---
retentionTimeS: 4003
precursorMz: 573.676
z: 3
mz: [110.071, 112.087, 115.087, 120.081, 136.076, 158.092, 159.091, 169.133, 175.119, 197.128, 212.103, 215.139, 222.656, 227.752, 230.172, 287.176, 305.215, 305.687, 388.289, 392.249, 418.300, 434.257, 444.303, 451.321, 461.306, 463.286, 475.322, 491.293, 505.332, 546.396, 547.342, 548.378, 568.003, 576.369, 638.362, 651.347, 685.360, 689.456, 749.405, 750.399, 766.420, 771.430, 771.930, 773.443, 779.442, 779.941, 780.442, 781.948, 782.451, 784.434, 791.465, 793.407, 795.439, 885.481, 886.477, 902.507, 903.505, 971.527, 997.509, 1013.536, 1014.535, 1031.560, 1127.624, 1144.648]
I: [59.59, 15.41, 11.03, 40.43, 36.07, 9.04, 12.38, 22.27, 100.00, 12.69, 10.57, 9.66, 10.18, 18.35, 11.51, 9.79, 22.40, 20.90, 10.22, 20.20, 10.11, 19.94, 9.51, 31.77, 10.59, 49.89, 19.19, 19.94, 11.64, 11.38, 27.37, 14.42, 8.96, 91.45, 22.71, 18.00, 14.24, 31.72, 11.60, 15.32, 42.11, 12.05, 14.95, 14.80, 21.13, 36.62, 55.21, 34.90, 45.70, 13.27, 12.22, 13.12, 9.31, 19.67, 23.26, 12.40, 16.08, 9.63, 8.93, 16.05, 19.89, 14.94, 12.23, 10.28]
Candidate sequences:
#1 (tmtpro)-SALLQTVEELRR 0.99
Formula: C68[13C]7H132N20[15N]2O23
Share of listed intensity explained: 35%
Bond coverage: 8 of 11
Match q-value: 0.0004
Protein match: TBC1 domain family member 1 (TBC1D1, Q86TI0)
Position in protein: 1137-1148
Protein's organism: Homo sapiens
Observed mass: 1718.006 Da
Residues whose order the peaks leave open: T6-E8, L10-R11
Interpreted peaks: y1 at 175.12, b3 at 576.37, b2 at 463.29, b4 at 689.46, tag ion at 305.22, b1 at 392.25, y8-NH3 isotope at 1014.54, y7-NH3 at 885.48, y8-NH3 at 1013.54, R-NH3 immonium at 112.09, a3 at 548.38, y5-NH3 at 685.36, y6-NH3 at 784.43, y7 at 902.51, y3++ at 222.66, y4++ at 287.18, y3 at 444.30, y1-NH3 at 158.09, p-NH3+++ at 568.00

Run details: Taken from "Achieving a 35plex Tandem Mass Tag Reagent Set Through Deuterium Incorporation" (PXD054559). Derived from Homo sapiens. Conditions of this sample: material: cells. Proteins were digested with trypsin. The peptide ions were fragmented by HCD.